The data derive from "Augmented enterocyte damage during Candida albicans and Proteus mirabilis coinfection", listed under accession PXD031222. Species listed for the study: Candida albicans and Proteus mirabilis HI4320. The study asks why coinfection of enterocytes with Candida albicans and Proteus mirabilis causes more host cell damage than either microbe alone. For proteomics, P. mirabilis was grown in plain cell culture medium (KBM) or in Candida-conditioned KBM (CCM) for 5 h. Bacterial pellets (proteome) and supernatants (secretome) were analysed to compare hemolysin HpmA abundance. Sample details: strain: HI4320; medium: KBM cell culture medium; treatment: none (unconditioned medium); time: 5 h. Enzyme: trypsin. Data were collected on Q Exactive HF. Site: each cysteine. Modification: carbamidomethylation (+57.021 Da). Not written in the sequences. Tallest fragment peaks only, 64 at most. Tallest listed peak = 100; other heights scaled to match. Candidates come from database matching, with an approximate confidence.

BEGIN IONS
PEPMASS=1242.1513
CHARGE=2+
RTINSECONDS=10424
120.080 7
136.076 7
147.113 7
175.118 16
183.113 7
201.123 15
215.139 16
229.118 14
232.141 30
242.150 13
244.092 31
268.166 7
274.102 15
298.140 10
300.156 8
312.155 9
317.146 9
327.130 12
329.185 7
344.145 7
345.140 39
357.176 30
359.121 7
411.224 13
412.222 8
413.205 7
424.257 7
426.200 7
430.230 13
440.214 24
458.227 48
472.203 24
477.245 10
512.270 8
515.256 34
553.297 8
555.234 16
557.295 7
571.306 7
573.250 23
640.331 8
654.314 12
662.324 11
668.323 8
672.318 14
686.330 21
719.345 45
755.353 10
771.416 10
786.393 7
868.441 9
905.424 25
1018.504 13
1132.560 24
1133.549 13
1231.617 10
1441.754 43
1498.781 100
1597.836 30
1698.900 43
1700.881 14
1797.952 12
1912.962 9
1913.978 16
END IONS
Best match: ITDGALDVTVGPLVNLWGFGPEGR (99%)
Modified residues: none | Backbone bonds with an ion: 17 of 23 | Source protein: FAD:protein FMN transferase (apbE, B4EUU0) | Residues: 110-133 | Protein's organism: Proteus mirabilis
Peak labels: y14 at 1498.781, b5 at 458.227, y7 at 719.345, y16 at 1698.900, y13 at 1441.754, internal TDGA at 345.140, y5 at 515.256, internal DGA at 244.092, internal DGAL at 357.176, y15 at 1597.836, y2 at 232.141, y8 at 905.424, b5-H2O at 440.214, y10 at 1132.560, b7 at 686.330, y1 at 175.118, y18 iso1 at 1913.978, b2 at 215.139, internal TDG at 274.102, internal VT at 201.123, internal LD at 229.118, a5 at 430.230, y9 at 1018.504, internal GAL at 242.150, y17 at 1797.952, y6 at 662.324, y11 at 1231.617, y18 at 1912.962, b3-H2O at 312.155, b9-H2O at 868.441, internal ALD at 300.156, b6-H2O at 553.297, b7-H2O at 668.323, internal GPL at 268.166, internal PLVN at 424.257, internal VT-H2O at 183.113, b6 at 571.306, immonium F at 120.080